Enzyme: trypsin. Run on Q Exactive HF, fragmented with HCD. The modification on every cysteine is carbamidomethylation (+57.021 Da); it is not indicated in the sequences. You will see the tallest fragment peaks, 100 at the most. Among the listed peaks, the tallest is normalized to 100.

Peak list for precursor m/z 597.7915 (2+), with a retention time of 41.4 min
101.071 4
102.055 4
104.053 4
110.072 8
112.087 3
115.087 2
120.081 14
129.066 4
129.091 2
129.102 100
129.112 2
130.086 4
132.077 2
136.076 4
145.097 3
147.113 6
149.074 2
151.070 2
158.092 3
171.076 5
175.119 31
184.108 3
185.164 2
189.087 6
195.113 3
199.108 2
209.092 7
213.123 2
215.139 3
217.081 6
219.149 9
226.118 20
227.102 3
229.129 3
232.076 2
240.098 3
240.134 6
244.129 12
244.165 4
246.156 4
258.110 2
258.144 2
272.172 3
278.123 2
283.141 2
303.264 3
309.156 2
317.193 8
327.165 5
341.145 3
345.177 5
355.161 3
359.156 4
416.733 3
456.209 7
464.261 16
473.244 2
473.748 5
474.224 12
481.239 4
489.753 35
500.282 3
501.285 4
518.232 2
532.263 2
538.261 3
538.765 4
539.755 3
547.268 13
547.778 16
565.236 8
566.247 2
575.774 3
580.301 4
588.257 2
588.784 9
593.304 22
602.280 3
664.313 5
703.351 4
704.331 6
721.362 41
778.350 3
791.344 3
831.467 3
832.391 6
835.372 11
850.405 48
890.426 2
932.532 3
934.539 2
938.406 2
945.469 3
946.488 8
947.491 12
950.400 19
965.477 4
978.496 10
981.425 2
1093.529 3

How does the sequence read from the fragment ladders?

Precursor m/z = 597.7915, charge = 2+, neutral mass = 1193.568 Da.

y series (read from the C-terminus; start 19.018, water plus a proton):
y1 175.119: +156.101 = R
y2 246.156: +71.037 = A
y3 317.193: +71.037 = A
y4 464.261: +147.068 = F
y5 593.304: +129.043 = E
y6 721.362: +128.058 = Q
y7 850.405: +129.043 = E
y8 978.496: +128.091 = K
y9 1093.529: +115.033 = D
Step from the last y ion to MH+: 101.05 = T

With a proton (1.007) as the starting point, the b ladder from the N-terminus reads:
b2 217.081: +216.074 = perhaps D + T, or E + S (order unknown)
b3 345.177: +128.096 = K
b4 474.224: +129.047 = E
b5 602.280: +128.056 = Q

For the matched peptide, TDKEQEFAAR, the calculated mass is 1193.568 Da.

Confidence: 99%
Fragment annotation: 101.07: immonium Q | 102.06: immonium E | 112.09: immonium R-NH3 | 120.08: immonium F | 129.11: immonium R | 158.09: y(1)-NH3 | 175.12: y(1) | 189.09: a(2) | 217.08: b(2) | 229.13: y(2)-NH3 | 240.10: int(EQ-H2O) | 240.13: int(KE-H2O) | 244.13: int(DK) | 246.16: y(2) | 258.11: int(EQ) | 258.14: int(KE) | 317.19: y(3) | 327.17: b(3)-H2O | 345.18: b(3) | 456.21: b(4)-H2O | 464.26: y(4) | 474.22: b(4) | 481.24: y(8)-NH3++ | 489.75: y(8)++ | 538.26: y(9)-H2O++ | 538.77: y(9)-H2O++ isotope | 547.27: y(9)++ | 588.78: prec-H2O++ | 593.30: y(5) | 602.28: b(5) | 703.35: y(6)-H2O | 704.33: y(6)-NH3 | 721.36: y(6) | 832.39: y(7)-H2O | 850.41: y(7) | 978.50: y(8) | 1093.53: y(9)